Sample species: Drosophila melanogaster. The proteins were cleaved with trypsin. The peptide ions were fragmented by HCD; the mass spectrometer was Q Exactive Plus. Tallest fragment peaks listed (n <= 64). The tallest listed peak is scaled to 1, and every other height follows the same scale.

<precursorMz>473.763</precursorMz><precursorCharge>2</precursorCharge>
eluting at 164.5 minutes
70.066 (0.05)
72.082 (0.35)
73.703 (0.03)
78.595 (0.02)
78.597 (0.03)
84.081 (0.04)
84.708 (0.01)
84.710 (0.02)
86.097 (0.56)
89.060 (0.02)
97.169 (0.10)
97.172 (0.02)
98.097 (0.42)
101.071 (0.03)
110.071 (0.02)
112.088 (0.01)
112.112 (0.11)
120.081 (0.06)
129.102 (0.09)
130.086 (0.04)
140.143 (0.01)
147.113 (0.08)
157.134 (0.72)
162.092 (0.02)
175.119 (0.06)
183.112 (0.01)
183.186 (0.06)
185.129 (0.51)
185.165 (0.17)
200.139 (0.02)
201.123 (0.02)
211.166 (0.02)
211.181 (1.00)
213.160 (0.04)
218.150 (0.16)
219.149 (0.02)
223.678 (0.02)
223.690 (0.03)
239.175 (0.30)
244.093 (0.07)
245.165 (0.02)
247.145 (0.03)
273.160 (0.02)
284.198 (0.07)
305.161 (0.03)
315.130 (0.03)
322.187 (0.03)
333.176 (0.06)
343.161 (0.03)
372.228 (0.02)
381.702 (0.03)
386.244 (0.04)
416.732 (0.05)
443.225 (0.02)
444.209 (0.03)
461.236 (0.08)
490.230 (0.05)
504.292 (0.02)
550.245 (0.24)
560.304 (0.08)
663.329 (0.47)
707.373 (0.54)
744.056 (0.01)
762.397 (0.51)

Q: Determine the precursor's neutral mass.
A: Neutral mass: 945.511 Da; formula: (m/z − 1.00728) × 2.

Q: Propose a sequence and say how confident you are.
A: ALVLC(+125.05)FR
Est. probability: 98%

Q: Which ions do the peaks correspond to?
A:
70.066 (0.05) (unassigned)
72.082 (0.35) (imm(V))
73.703 (0.03) (unassigned)
78.595 (0.02) (unassigned)
78.597 (0.03) (unassigned)
84.081 (0.04) (unassigned)
84.708 (0.01) (unassigned)
84.710 (0.02) (unassigned)
86.097 (0.56) (imm(L/I))
89.060 (0.02) (unassigned)
97.169 (0.10) (unassigned)
97.172 (0.02) (unassigned)
98.097 (0.42) (unassigned)
101.071 (0.03) (unassigned)
110.071 (0.02) (unassigned)
112.088 (0.01) (imm(R-NH3))
112.112 (0.11) (unassigned)
120.081 (0.06) (imm(F))
129.102 (0.09) (unassigned)
130.086 (0.04) (unassigned)
140.143 (0.01) (unassigned)
147.113 (0.08) (unassigned)
157.134 (0.72) (a2+)
162.092 (0.02) (unassigned)
175.119 (0.06) (y1+)
183.112 (0.01) (unassigned)
183.186 (0.06) (unassigned)
185.129 (0.51) (b2+)
185.165 (0.17) (int. LV-CO)
200.139 (0.02) (unassigned)
201.123 (0.02) (unassigned)
211.166 (0.02) (unassigned)
211.181 (1.00) (unassigned)
213.160 (0.04) (int. LV)
218.150 (0.16) (unassigned)
219.149 (0.02) (unassigned)
223.678 (0.02) (unassigned)
223.690 (0.03) (unassigned)
239.175 (0.30) (unassigned)
244.093 (0.07) (unassigned)
245.165 (0.02) (unassigned)
247.145 (0.03) (unassigned)
273.160 (0.02) (unassigned)
284.198 (0.07) (b3+)
305.161 (0.03) (y2-NH3+)
315.130 (0.03) (unassigned)
322.187 (0.03) (y2+)
333.176 (0.06) (unassigned)
343.161 (0.03) (unassigned)
372.228 (0.02) (unassigned)
381.702 (0.03) (y5++)
386.244 (0.04) (unassigned)
416.732 (0.05) (unassigned)
443.225 (0.02) (unassigned)
444.209 (0.03) (unassigned)
461.236 (0.08) (unassigned)
490.230 (0.05) (unassigned)
504.292 (0.02) (unassigned)
550.245 (0.24) (y3+)
560.304 (0.08) (unassigned)
663.329 (0.47) (y4+)
707.373 (0.54) (unassigned)
744.056 (0.01) (unassigned)
762.397 (0.51) (y5+)

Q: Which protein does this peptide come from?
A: Protein MON2 homolog (mon2, Q9VLT1), residues 147 to 153.

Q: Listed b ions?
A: b2 and b3.

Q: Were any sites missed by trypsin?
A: No, none.

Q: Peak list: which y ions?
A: y1, y2, y3, y4 and y5.